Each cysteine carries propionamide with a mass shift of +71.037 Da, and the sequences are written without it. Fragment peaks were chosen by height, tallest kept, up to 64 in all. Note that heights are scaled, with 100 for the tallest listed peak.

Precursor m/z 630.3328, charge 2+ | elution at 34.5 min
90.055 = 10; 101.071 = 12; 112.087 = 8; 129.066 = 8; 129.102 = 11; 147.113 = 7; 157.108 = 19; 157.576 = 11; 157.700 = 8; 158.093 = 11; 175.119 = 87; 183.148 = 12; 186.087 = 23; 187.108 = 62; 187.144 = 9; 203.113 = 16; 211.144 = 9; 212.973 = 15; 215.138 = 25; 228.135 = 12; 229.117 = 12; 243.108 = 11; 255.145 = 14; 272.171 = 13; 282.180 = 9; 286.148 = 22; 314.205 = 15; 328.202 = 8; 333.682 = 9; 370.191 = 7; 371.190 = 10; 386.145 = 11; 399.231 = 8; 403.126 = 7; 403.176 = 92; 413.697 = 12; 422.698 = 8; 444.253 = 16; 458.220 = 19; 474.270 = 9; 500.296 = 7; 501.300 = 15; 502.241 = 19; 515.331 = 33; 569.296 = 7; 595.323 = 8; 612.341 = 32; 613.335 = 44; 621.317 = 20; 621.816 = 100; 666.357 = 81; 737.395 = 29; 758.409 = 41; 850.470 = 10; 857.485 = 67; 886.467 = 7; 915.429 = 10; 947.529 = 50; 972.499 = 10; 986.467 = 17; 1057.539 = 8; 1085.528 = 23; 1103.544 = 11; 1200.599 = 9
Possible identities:
1. RMDVPSSAAAVR	99%
Mods: none | Theoretical neutral mass: 1258.6452 Da | Precursor mass error: +4.6 ppm | Share of listed intensity explained: 46% | Bonds covered: 8 of 11 | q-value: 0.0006 | Neutral mass: 1258.651 Da
Ions assigned: R-NH3 immonium at 112.087, y1-H2O at 157.108, y1-NH3 at 158.093, y1 at 175.119, y3-NH3 at 328.202, y8-NH3++ at 371.190, b3-NH3 at 386.145, y4-NH3 at 399.231, b3 at 403.176, b8-H2O++ at 413.697, b8++ at 422.698, b9++ at 458.220, b4 at 502.241, p-H2O++ at 621.317, p-NH3++ at 621.816, y8 at 758.409, y9 at 857.485, b9 at 915.429, y10 at 972.499, b10 at 986.467, a11 at 1057.539, b11 at 1085.528, y11 at 1103.544
Probably mixed in: AGGQPLAPPPEAR [z=2] - b2 at 129.066, b3 at 186.087, y5 at 569.296, y6 at 666.357, y8 at 850.470, b10 at 886.467, y9 at 947.529

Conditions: The sample material stems from Bos taurus. Sample details: strain: German Holstein; material: kidney cortex and medulla; medium: total mixed ration, 15% crude protein. Digest: trypsin. Recorded on Q Exactive HF.